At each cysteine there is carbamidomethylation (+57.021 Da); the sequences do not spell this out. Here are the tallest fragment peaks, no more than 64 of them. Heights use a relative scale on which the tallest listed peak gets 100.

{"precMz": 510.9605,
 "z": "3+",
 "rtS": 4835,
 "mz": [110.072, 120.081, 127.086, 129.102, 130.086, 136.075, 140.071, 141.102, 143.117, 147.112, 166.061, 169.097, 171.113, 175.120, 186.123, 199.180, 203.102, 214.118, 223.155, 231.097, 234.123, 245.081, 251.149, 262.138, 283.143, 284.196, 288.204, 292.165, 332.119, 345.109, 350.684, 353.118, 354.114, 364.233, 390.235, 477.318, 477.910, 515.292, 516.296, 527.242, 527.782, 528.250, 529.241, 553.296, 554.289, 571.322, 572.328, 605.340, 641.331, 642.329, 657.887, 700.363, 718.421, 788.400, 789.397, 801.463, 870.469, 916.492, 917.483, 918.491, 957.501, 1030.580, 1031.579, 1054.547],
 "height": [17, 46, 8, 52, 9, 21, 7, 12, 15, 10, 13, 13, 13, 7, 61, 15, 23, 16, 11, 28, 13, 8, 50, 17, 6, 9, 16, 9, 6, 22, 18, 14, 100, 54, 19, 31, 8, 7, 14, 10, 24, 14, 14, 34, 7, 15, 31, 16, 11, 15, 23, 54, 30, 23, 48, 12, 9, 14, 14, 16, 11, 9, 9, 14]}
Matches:
  LHLIPSGIFYKDK 99%
Modified residues: none
Chemical formula: C74H115N17O18
Backbone bonds with an ion: 11 of 12
Source protein: Adenylosuccinate synthetase (purA, A0ABM5M3I2)
Protein positions: 52-64
Protein's organism: Bacillus atrophaeus
Measured neutral mass: 1529.860 Da
Fragment annotation: 147.11 (y1); 262.14 (y2); 390.24 (y3); 553.30 (y4); 700.36 (y5); 350.68 (y5++); 870.47 (y7); 957.50 (y8); 1054.55 (y9); 527.78 (y9++); 251.15 (b2); 364.23 (b3); 477.32 (b4); 718.42 (b7); 571.32 (b10++); 129.10 (y1-H2O); 130.09 (y1-NH3); 223.16 (a2); 110.07 (H immonium); 120.08 (F immonium); 136.08 (Y immonium)

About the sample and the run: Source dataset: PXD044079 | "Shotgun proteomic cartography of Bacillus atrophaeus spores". The sample was obtained from Bacillus atrophaeus ATCC 9372. Conditions of this sample: strain: ATCC 9372; material: spores; extract: SDS-PAGE single band, trypsin digest. The digest was prepared with trypsin. Tandem mass spectra were obtained on Q Exactive HF.